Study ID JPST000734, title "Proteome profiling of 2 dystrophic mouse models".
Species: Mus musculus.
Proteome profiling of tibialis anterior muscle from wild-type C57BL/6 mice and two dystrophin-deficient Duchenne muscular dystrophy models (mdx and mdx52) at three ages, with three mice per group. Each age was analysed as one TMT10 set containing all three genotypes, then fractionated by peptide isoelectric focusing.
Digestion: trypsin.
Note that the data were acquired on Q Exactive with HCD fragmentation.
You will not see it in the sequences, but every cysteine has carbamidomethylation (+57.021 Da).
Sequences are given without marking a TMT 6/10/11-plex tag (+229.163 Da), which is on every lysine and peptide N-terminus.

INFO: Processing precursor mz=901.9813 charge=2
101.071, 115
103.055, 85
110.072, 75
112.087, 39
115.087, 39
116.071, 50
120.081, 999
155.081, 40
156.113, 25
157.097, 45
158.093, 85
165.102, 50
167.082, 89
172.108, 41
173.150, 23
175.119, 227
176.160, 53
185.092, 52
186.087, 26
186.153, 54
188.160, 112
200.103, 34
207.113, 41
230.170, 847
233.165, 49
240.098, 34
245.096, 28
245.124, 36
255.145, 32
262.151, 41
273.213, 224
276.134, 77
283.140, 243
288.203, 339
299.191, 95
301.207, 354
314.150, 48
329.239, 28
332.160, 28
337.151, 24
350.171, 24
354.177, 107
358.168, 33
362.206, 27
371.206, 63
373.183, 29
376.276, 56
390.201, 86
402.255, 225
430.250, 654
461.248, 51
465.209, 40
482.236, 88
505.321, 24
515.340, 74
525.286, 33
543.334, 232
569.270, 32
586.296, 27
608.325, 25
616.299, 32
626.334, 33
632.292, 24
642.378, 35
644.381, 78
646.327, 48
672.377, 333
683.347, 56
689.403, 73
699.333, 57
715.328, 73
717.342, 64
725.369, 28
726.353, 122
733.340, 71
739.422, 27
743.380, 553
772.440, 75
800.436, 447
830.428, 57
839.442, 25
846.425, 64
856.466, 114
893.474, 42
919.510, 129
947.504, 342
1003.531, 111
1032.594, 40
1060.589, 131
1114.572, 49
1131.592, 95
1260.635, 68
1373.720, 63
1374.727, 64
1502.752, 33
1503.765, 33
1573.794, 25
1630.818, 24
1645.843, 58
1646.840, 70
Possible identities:
  AELEQFIPGQAQSR [0.99]
Mods: only the fixed ones
Chemical formula: C76[13C]4H128N21[15N]O25
Theoretical neutral mass: 1801.9526 Da
Mass error: -2.5 ppm
Bond coverage: 11 of 13
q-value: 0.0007
Source protein: Cell cycle progression protein 1 (Ccpg1, Q640L3)
Organism: Mus musculus
Precursor neutral mass: 1801.948 Da
Residues whose order the peaks leave open: G9-Q10, A11-Q12
Assigned peaks: 101.071 (imm(Q)), 112.087 (imm(R-NH3)), 120.081 (imm(F)), 155.081 (internal PG), 158.093 (y1-NH3), 172.108 (internal QA-CO), 175.119 (y1), 186.087 (internal GQ), 200.103 (internal QA), 230.170 (whole tag), 245.124 (y2-NH3), 262.151 (y2), 273.213 (a1), 276.134 (internal QF), 283.140 (internal PGQ), 301.207 (b1), 354.177 (internal PGQA), 373.183 (y3-NH3), 402.255 (a2), 430.250 (b2), 461.248 (y4), 482.236 (internal PGQAQ), 515.340 (a3), 543.334 (b3), 569.270 (internal PGQAQS), 644.381 (a4), 646.327 (y6), 672.377 (b4), 725.369 (y7-H2O), 726.353 (y7-NH3), 743.380 (y7), 772.440 (a5), 800.436 (b5), 839.442 (y8-NH3), 856.466 (y8), 893.474 (parent-NH3++), 919.510 (a6), 947.504 (b6), 1003.531 (y9), 1032.594 (a7), 1060.589 (b7), 1114.572 (y10-NH3), 1131.592 (y10), 1260.635 (y11), 1373.720 (y12), 1374.727 (y12 iso1), 1502.752 (y13), 1503.765 (y13 iso1)